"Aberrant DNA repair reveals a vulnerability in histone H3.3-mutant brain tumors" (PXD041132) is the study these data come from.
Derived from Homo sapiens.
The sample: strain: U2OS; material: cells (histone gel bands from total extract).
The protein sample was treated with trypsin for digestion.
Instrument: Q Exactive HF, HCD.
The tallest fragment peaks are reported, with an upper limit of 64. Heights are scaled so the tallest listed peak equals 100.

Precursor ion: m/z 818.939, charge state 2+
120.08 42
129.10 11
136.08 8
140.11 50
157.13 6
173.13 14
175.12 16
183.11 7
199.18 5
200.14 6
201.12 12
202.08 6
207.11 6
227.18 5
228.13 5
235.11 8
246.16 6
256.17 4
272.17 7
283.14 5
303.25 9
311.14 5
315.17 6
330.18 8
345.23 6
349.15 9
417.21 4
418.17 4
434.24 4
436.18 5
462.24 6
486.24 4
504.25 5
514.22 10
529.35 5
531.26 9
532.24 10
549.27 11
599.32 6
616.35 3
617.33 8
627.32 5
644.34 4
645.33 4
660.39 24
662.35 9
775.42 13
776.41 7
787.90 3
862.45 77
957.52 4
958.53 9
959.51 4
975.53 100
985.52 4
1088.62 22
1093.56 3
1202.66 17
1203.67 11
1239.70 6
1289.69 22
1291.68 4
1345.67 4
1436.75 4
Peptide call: ISFSNIISDMK[Propionyl]VAR
Match confidence: very likely
Formula: C72H121N19O22S
Theoretical neutral mass: 1635.8654 Da
Protein match: Small ribosomal subunit protein mS31 (MRPS31, Q92665)
Residues: 199-212
Taxon: Homo sapiens
Matched peaks: 120.08 is immonium F, 173.13 is a2, 175.12 is y1, 183.11 is b2-H2O, 199.18 is internal II-CO, 200.14 is internal NI-CO, 201.12 is b2, 202.08 is internal SN, 207.11 is internal SF-CO, 227.18 is internal II, 228.13 is internal NI, 235.11 is internal SF, 246.16 is y2, 315.17 is internal SNI, 330.18 is b3-H2O, 345.23 is y3, 349.15 is internal FSN, 417.21 is b4-H2O, 436.18 is internal SFSN, 462.24 is internal FSNI, 529.35 is y4, 531.26 is b5-H2O, 532.24 is b5-NH3, 549.27 is b5, 644.34 is b6-H2O, 645.33 is b6-NH3, 660.39 is y5, 662.35 is b6, 862.45 is y7, 957.52 is y8-H2O, 975.53 is y8, 1088.62 is y9, 1202.66 is y10, 1289.69 is y11, 1436.75 is y12